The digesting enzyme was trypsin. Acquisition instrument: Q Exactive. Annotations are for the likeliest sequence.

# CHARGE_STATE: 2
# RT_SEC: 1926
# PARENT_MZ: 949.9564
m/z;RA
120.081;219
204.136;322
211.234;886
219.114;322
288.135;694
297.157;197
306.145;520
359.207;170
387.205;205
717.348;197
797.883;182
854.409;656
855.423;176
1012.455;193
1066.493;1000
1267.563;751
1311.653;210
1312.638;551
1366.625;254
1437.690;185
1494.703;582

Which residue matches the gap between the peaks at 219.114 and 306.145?
The separation is 87.031, consistent with serine (S) at residue mass 87.032.

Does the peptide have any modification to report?
No.

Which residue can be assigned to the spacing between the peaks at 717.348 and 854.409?
The residue matching the gap of 137.061 is histidine (H), residue mass 137.059.

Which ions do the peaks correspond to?
imm(F) at 120.081, y2 at 204.136, b2 at 219.114, b3-H2O at 288.135, b3 at 306.145, b4-H2O at 387.205, y7 at 717.348, y8 at 854.409, y10 at 1066.493, y12 at 1267.563, y13 at 1366.625, y14 at 1437.690, y15 at 1494.703

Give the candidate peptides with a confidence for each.
FASVGAVSNPDHGNINDGK (99%)

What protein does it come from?
Large ribosomal subunit protein uL2 (rplB, Q57CR1), residues 189 to 207.